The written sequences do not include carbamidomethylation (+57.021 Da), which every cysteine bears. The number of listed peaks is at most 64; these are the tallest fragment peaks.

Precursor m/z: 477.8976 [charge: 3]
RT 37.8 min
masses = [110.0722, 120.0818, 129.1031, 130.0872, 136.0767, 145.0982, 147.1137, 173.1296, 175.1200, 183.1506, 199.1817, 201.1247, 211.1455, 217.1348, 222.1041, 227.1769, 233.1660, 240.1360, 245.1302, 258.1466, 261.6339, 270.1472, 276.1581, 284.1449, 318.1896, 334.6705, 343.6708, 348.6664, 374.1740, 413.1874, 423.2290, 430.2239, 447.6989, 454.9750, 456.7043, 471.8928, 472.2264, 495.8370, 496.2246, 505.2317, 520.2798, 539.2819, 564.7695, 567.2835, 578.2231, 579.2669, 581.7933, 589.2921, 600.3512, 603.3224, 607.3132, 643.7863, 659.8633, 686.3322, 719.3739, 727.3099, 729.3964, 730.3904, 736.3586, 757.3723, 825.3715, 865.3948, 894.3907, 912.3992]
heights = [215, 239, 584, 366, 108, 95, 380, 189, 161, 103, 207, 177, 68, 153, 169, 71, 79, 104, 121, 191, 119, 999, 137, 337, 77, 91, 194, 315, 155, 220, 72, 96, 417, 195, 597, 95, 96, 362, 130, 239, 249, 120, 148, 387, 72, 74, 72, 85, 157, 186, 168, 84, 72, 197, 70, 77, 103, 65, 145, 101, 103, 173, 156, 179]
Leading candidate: RSWHEESPFEK
ID confidence: 0.99
Other contenders: none
Chemical formula: C64H90N18O20; Precursor mass error: +9.1 ppm; Share of listed intensity explained: 56%; Backbone bonds with an ion: 8 of 10; Taxon: Homo sapiens; Neutral mass: 1430.671 Da; Order not fixed by the main ion series: R1-W3
Peak labels: 110.0722 is Imm-H, 120.0818 is Imm-F, 129.1031 is y1-H2O+, 130.0872 is y1-NH3+, 147.1137 is y1+, 217.1348 is PF-CO internal, 245.1302 is PF internal, 258.1466 is y2-H2O+, 276.1581 is y2+, 284.1449 is b4++, 348.6664 is b5++, 374.1740 is PFE internal, 413.1874 is b6++, 423.2290 is y3+, 430.2239 is b3+, 447.6989 is b7-H2O++, 456.7043 is b7++, 471.8928 is prec-H2O+++, 472.2264 is prec-NH3+++, 496.2246 is b8-H2O++, 505.2317 is b8++, 520.2798 is y4+, 567.2835 is b4+, 607.3132 is y5+, 736.3586 is y6+, 825.3715 is b6+, 865.3948 is y7+, 894.3907 is b7-H2O+, 912.3992 is b7+

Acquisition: The analysed material came from Homo sapiens. Digest: trypsin. For these spectra the fragmentation method was HCD.